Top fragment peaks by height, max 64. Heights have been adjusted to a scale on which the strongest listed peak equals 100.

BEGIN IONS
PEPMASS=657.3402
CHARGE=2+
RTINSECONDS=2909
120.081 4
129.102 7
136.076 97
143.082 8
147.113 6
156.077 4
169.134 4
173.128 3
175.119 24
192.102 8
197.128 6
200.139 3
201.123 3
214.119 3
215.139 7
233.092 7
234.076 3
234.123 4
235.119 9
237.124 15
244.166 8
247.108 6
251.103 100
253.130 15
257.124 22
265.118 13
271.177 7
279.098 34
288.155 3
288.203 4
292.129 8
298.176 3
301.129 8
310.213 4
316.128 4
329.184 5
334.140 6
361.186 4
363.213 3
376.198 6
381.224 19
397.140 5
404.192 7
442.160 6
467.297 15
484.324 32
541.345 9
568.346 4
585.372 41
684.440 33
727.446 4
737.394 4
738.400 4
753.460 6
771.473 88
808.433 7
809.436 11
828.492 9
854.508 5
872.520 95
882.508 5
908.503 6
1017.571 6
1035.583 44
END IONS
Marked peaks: immonium Y (136.076), internal PV-CO (169.134), internal VT-CO (173.128), y1+ (175.119), internal PV (197.128), internal VT (201.123), internal YT-CO (237.124), internal YT-H2O (247.108), a2+ (251.103), internal YT (265.118), y2-NH3+ (271.177), b2+ (279.098), internal TSV (288.155), y2+ (288.203), internal VTP (298.176), internal PVL (310.213), b3+ (442.160), y4-NH3+ (467.297), y4+ (484.324), y5-NH3+ (568.346), y5+ (585.372), y6+ (684.440), y7-H2O+ (753.460), y7+ (771.473), y8-H2O+ (854.508), y8+ (872.520), y9-H2O+ (1017.571), y9+ (1035.583)
Peptide matches:
- N(+0.98)YYTSVTPVLR - firm, 99%
Modifications: deamidation on N1; Molecular formula: C60H92N14O19; Intensity explained: 74%; Source protein: Polypyrimidine tract-binding protein 1 (PTBP1, P26599); Protein positions: 112-122; Observed mass: 1312.666 Da

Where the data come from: Taxonomy: Homo sapiens. The sample: clinical group: histologically normal; time: adult; material: monocytes; extract: basic reversed-phase peptide fractionation; method: basic reversed-phase fractionation, LTQ Orbitrap Elite; fraction: 11. Fragmentation type: HCD.